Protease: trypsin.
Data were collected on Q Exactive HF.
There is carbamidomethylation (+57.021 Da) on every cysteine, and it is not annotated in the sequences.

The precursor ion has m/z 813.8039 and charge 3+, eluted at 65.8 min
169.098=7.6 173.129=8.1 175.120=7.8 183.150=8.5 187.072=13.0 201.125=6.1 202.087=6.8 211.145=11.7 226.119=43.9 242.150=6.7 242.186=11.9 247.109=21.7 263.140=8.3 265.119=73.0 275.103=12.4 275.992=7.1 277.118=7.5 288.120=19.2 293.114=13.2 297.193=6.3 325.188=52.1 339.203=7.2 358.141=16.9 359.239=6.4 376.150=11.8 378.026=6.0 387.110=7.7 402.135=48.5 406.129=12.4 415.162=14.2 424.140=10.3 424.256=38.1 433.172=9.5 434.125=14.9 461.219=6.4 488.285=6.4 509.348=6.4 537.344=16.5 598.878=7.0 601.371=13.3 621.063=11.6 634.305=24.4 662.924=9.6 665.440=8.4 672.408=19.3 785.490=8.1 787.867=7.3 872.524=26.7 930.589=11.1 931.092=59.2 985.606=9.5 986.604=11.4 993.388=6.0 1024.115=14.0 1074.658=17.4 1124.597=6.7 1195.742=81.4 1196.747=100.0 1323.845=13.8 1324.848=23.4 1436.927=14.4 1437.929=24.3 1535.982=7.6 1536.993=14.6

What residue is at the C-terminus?
The residue is arginine (R).

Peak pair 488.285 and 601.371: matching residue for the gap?
Gap of 113.086 observed, consistent with residue mass 113.084 for leucine or isoleucine (L/I).

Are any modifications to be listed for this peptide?
Nope.

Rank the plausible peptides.
EYTGEPQVVLKPLISLALELAR (0.99)

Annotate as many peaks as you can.
m/z 175.120: y1
m/z 265.119: a2
m/z 275.103: b2-18
m/z 288.120: internal TGE
m/z 293.114: b2
m/z 325.188: internal PQV
m/z 359.239: y3
m/z 376.150: b3-18
m/z 424.256: internal PQVV
m/z 433.172: b4-18
m/z 488.285: y4
m/z 537.344: internal PQVVL
m/z 601.371: y5
m/z 665.440: internal PQVVLK
m/z 672.408: y6
m/z 785.490: y7
m/z 872.524: y8
m/z 930.589: y17(2+)
m/z 985.606: y9
m/z 986.604: y18-17(2+)
m/z 1195.742: y11
m/z 1196.747: y11 iso1
m/z 1323.845: y12
m/z 1436.927: y13
m/z 1437.929: y13 iso1
m/z 1535.982: y14

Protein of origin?
phosphoglucomutase (alpha-D-glucose-1,6-bisphosphate-dependent) (C0KJJ8, Locusta migratoria), residues 525 to 546.

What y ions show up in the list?
y1, y3, y4, y5, y6, y7, y8, y9, y11, y12, y13, y14 and y17.

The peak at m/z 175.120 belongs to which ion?
m/z 175.120 is assigned as y1, that is, the last residue (R), charge 1+.

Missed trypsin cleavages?
Missed cleavages: none.